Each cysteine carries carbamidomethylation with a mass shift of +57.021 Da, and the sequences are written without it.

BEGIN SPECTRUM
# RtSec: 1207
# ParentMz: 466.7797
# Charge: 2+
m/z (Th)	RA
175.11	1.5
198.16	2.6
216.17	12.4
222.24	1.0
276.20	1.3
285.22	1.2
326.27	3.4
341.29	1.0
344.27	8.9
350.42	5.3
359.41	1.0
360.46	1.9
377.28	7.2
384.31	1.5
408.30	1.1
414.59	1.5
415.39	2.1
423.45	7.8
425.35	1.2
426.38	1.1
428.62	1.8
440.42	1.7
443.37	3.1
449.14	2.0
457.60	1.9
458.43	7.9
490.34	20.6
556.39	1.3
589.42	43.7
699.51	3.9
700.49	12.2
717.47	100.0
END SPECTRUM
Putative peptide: SKQVLTTR
Assignment confidence: 0.99
PTMs: none
Formula: C39H73N13O13
Monoisotopic mass: 931.5451 Da
Intensity explained: 88%
Explained peaks:
y3+ 377.28
y4+ 490.34
y5+ 589.42
y6+ 717.47
y7++ 423.45
b2+ 216.17
b3+ 344.27
b4+ 443.37
b5+ 556.39
y6-H2O+ 699.51
y6-NH3+ 700.49
y6-H2O++ 350.42
b2-H2O+ 198.16
b3-H2O+ 326.27
a4+ 415.39

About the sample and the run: Conditions of this sample: run type: fraction series; organism: Candidatus Nanohaloarchaeum antarcticus with Halorubrum lacusprofundi (enrichment co-culture); material: cells (whole cell protein extract); extract: SDS-PAGE gel slice, in-gel trypsin digest; fraction: gel slice 175-315 kDa. Proteolysis: trypsin. Spectra from Orbitrap Fusion Lumos. Fragments were measured at unit resolution, so match them within 0.5 m/z.